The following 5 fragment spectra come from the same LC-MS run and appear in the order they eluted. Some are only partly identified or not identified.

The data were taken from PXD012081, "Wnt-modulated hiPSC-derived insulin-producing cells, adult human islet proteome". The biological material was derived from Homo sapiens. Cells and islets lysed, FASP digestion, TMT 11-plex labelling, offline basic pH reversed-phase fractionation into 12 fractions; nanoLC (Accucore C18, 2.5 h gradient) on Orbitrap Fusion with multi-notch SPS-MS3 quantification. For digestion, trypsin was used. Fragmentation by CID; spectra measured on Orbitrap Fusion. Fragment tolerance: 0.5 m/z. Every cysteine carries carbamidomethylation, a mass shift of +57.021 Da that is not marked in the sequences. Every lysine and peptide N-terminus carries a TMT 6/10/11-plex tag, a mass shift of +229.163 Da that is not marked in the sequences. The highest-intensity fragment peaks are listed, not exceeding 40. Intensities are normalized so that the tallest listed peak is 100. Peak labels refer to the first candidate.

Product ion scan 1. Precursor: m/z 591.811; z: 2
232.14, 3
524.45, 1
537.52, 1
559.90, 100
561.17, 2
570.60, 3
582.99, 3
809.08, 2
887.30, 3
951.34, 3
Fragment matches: 232.14 y(2), 951.34 b(6), 582.99 precursor-H2O++
Top candidate: M[Oxidation]NALFEGR - 60%
Measured neutral mass: 1181.607 Da

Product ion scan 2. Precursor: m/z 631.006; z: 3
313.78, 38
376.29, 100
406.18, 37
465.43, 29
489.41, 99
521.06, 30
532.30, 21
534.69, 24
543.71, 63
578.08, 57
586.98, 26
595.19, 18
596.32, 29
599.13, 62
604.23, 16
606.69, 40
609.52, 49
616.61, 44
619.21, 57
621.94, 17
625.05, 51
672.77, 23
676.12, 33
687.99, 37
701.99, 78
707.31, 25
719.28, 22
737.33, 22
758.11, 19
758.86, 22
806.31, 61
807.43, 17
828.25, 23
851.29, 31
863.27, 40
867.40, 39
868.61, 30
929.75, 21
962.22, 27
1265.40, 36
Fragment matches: 376.29 y(1), 489.41 y(2), 313.78 y(3)++, 828.25 y(5), 465.43 y(6)++, 543.71 y(8)++, 586.98 y(9)++, 719.28 b(4), 806.31 b(5), 863.27 b(6), 962.22 b(7), 532.30 b(8)++, 1265.40 b(10), 758.86 b(12)++, 534.69 y(8)-NH3++ or y(8)-H2O++, 701.99 y(11)++ or b(11)++, 625.05 precursor-H2O+++, 807.43 b(5) iso1
Top candidate: VCTESGVTSDHLK - 99%
Calculated mass: 1889.9923 Da
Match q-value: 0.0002
Protein: Myotubularin-related protein 5 (SBF1, O95248)
Measured neutral mass: 1889.996 Da

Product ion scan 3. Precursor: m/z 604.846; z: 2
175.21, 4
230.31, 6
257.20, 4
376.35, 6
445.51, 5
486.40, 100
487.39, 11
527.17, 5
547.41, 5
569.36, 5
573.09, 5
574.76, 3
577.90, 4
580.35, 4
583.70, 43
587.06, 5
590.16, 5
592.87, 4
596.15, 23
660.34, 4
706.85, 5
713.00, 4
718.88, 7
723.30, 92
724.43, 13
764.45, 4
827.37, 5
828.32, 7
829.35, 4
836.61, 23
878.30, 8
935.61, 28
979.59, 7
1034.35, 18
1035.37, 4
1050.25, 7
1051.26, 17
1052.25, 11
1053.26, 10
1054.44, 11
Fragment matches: 175.21 y(1), 486.40 y(4), 764.45 y(6), 445.51 b(2), 723.30 b(4), 836.61 b(5), 935.61 b(6), 1034.35 b(7), 257.20 y(2)-NH3, 580.35 a(3), 596.15 precursor-H2O++, 487.39 y(4) iso1, 724.43 b(4) iso1, 1035.37 b(7) iso1
Top candidate: TNYDIVVR - 99%
Calculated mass: 1207.6764 Da
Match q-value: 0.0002
Protein: Pumilio homolog 3 (PUM3, Q15397)
Measured neutral mass: 1207.677 Da

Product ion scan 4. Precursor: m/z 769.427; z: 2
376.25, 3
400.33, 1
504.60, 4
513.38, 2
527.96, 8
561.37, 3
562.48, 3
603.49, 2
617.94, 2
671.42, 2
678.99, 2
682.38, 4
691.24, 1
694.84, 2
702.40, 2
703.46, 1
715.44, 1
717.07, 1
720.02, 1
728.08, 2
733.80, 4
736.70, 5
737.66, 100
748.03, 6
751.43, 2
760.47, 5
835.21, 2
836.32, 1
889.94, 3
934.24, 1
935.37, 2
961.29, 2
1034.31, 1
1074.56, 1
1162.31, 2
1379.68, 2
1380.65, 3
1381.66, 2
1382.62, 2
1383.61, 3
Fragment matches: 376.25 y(1), 760.47 precursor-H2O++
Top candidate: GLLGM[Oxidation]CVGEK - 90%
Calculated mass: 1536.8410 Da
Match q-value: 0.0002
Protein: Peptidyl-prolyl cis-trans isomerase FKBP9 (FKBP9, O95302)
Measured neutral mass: 1536.839 Da

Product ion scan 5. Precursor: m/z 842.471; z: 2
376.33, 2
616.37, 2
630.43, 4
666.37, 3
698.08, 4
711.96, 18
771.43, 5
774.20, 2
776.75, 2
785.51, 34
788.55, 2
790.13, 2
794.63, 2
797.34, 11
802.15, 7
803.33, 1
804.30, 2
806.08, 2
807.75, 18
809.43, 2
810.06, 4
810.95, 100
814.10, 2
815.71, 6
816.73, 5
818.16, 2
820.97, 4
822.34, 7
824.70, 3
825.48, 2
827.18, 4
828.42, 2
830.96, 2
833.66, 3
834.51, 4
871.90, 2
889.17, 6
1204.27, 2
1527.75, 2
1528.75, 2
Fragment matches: 376.33 y(1), 833.66 precursor-H2O++
Top candidate: WYNLM[Oxidation]IQNK - 90%
Calculated mass: 1682.9220 Da
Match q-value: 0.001
Protein: Succinate-semialdehyde dehydrogenase, mitochondrial (ALDH5A1, P51649)
Measured neutral mass: 1682.927 Da